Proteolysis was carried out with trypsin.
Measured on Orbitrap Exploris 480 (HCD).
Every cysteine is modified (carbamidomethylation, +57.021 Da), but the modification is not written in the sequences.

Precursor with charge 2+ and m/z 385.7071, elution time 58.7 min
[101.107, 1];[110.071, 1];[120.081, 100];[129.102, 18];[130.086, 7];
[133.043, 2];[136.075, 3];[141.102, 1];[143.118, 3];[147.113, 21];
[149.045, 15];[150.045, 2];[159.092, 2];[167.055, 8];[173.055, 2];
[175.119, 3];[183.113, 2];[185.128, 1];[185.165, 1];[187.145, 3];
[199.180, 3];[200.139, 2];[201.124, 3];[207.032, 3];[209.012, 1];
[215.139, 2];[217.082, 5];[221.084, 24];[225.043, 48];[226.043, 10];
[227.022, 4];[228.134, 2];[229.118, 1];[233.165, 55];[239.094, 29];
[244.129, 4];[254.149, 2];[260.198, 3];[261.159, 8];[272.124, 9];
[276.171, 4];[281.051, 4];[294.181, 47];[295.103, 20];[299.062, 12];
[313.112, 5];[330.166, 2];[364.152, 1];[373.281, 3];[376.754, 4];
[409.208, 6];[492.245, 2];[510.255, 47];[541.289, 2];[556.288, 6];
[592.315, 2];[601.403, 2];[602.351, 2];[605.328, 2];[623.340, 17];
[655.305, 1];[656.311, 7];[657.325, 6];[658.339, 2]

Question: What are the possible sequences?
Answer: ISPDPNK - 90%

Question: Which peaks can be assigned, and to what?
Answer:
ion	m/z
b(5)	510.255
y(1)	147.113
y(1)-18	129.102
y(2)	261.159
y(1)-17	130.086
y(6)	657.325
y(2)-17	244.129
b(2)	201.124
b(5)-18	492.245
b(2)-18	183.113
immonium K	101.107

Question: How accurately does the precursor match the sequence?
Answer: From the calculated m/z, 385.7058, an error of +3.4 ppm follows.